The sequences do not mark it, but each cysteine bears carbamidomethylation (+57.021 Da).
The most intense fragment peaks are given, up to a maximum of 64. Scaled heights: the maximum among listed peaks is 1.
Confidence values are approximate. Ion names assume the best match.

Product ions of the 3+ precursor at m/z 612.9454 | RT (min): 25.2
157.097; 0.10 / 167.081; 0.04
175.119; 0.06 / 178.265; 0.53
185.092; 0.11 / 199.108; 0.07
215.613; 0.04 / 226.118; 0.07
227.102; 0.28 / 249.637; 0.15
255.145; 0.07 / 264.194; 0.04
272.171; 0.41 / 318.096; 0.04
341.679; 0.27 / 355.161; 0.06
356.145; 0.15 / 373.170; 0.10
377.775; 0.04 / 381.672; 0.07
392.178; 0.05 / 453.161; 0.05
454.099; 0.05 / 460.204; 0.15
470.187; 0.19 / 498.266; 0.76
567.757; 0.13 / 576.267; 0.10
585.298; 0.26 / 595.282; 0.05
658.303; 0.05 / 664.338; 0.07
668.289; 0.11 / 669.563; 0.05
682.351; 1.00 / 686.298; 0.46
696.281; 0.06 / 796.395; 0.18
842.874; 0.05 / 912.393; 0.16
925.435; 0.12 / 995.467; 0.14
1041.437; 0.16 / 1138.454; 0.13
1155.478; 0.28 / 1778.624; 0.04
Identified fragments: y1+ (175.119); y2+ (272.171); y4+ (498.266); y4++ (249.637); y5+ (585.298); y6+ (682.351); y6++ (341.679); y7+ (796.395); y8+ (925.435); y10++ (576.267); b3+ (373.170); b4+ (460.204); b6+ (686.298); b7++ (392.178); b8+ (912.393); b9+ (1041.437); b10+ (1155.478); y2-NH3+ (255.145); y6-H2O+ (664.338); y10-NH3++ (567.757); b2-H2O+ (226.118); b2-NH3+ (227.102); b3-H2O+ (355.161); b3-NH3+ (356.145); b6-H2O+ (668.289); b10-NH3+ (1138.454); a6+ (658.303); internal SP-CO (157.097); internal SP-H2O (167.081); internal SP (185.092); internal PEEN (470.187); internal PEPEEN (696.281)
Possible sequences:
  DKESPEPEENPSPEPR: 0.99
Mods: none | Molecular formula: C76H117N21O32 | Matched intensity: 83% | Protein match: Hepatic and glial cell adhesion molecule (HEPACAM, A0A096MPM8) | Protein positions: 315-330

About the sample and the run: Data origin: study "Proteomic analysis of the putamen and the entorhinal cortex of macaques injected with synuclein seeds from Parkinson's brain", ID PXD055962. The sample: organism: Papio (baboon). The enzyme used for digestion was trypsin. Tandem mass spectra were obtained on Orbitrap Fusion Lumos by means of HCD fragmentation.